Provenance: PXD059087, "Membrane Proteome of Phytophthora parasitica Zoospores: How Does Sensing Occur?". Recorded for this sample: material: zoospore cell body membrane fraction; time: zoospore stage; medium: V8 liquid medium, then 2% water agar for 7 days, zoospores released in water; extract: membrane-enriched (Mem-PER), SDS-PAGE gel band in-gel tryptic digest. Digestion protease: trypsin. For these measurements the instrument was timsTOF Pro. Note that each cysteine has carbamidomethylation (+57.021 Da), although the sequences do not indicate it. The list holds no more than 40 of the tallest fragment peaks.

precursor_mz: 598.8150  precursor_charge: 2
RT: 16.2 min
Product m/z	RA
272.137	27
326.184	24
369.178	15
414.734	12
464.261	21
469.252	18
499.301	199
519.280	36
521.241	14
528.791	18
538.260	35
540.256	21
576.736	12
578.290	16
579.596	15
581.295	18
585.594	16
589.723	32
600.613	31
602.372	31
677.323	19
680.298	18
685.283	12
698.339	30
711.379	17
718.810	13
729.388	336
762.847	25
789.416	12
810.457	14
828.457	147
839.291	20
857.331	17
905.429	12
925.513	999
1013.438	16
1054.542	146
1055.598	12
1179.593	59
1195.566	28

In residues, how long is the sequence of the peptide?
Number of residues: 11.

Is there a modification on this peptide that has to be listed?
No, none to report.

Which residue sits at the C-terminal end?
That is arginine (R).

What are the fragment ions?
499.30 -> y4; 729.39 -> y6; 828.46 -> y7; 414.73 -> y7++; 925.51 -> y8; 369.18 -> b4; 698.34 -> b7; 711.38 -> y6-H2O; 810.46 -> y7-H2O

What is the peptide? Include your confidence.
AAEPVETPNIR
Confidence in the match: confident, 99%
Competing matches: none close

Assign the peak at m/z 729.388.
You are looking at y6 at m/z 729.388, which corresponds to the last 6 residues (ETPNIR), charge 1+.

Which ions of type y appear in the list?
y4, y6, y7 and y8.

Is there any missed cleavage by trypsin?
Missed cleavages: none.